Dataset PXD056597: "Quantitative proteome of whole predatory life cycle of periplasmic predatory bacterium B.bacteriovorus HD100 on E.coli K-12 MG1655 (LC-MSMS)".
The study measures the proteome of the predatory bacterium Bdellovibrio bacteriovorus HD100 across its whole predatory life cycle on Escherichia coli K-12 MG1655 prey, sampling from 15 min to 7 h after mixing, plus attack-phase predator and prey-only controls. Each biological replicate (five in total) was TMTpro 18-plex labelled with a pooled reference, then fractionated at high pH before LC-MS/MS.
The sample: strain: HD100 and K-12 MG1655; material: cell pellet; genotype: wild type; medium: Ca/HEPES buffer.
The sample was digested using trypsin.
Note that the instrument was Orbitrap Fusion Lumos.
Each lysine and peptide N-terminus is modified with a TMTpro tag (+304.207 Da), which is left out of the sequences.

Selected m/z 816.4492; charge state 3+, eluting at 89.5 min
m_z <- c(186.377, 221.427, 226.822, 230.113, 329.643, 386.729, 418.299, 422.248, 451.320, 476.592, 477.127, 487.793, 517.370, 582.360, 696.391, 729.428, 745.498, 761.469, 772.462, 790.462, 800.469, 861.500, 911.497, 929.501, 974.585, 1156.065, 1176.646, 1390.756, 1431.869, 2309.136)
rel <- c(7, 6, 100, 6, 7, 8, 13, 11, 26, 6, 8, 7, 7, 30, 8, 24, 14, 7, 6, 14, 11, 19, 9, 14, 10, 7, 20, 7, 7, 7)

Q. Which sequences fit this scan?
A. LVGESALSDLTQEAFMK
Estimated confidence: very high, 99%
Lower-ranked matches: none found

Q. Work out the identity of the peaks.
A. int(TQ) (230.113), b(1) (418.299), y(1) (451.320), b(2) (517.370), y(2) (582.360), y(3) (729.428), b(5) (790.462), y(4) (800.469), b(6) (861.500), y(5)-H2O (911.497), y(5) (929.501), b(7) (974.585), b(9) (1176.646)

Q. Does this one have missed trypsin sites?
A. Zero missed sites.

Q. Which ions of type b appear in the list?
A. b1, b2, b5, b6, b7 and b9.

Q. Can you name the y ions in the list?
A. y1, y2, y3, y4 and y5.

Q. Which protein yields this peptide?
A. RNA polymerase sigma-E factor (rpoE, Q6MPH3), residues 27 to 43.